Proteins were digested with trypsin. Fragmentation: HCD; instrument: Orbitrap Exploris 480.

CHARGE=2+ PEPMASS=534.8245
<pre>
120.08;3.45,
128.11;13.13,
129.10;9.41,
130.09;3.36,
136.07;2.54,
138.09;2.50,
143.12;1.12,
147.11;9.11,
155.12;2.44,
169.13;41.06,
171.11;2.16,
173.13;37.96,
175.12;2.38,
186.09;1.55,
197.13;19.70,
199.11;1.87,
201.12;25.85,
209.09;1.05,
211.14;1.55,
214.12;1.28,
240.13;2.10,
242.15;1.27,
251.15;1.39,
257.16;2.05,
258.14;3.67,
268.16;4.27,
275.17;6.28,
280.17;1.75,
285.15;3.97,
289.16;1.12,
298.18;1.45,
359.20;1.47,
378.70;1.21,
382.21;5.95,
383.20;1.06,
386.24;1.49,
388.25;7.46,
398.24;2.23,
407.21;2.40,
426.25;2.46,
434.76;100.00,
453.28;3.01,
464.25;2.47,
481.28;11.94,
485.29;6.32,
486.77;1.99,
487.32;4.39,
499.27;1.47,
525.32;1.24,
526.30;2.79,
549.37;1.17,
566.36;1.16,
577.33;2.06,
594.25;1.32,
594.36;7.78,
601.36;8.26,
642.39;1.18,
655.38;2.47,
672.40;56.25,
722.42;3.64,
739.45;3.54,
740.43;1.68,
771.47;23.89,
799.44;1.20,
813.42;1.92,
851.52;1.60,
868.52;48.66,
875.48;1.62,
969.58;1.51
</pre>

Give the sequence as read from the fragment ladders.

Precursor at m/z 534.8245 and 2+, hence neutral mass 1067.634 Da.

y ions in order from the C-terminus, measured from water plus a proton (19.018):
y1 147.11: +128.09 = K
y2 275.17: +128.06 = Q
y3 388.25: +113.08 = L/I
y4 487.32: +99.07 = V
y5 601.36: +114.04 = N
y6 672.40: +71.04 = A
y7 771.47: +99.07 = V
y8 868.52: +97.05 = P
y9 969.58: +101.06 = T
Last y ion to MH+: 99.06 = V

The b series goes from the N-terminus, and its starting value is a proton (1.007):
b2 201.12: +200.11 = possibly L/I + S, or T + V (order not shown)
b3 298.18: +97.06 = P

The spectrum is assigned to VTPVANVLQK, calculated mass 1067.634 Da. The steps do not tell L from I, so the letters chosen there are not shown by the ladders.

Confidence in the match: 99%
Fragment annotation: y1 147.11, y2 275.17, y3 388.25, y4 487.32, y5 601.36, y6 672.40, y7 771.47, y7++ 386.24, y8 868.52, y8++ 434.76, y9 969.58, y9++ 485.29, b2 201.12, b3 298.18, y1-H2O 129.10, y1-NH3 130.09, y2-H2O 257.16, y2-NH3 258.14, y6-NH3 655.38, y8-NH3++ 426.25, b3-H2O 280.17, a2 173.13, internal VA-CO 143.12, internal PV-CO 169.13, internal VA 171.11, internal AN 186.09, internal PV 197.13, internal TP 199.11, internal NV 214.12, internal LQ 242.15, internal PVA 268.16, internal VAN 285.15, internal PVAN 382.21, internal ANVL 398.24, internal PVANV 481.28, internal PVANVL 594.36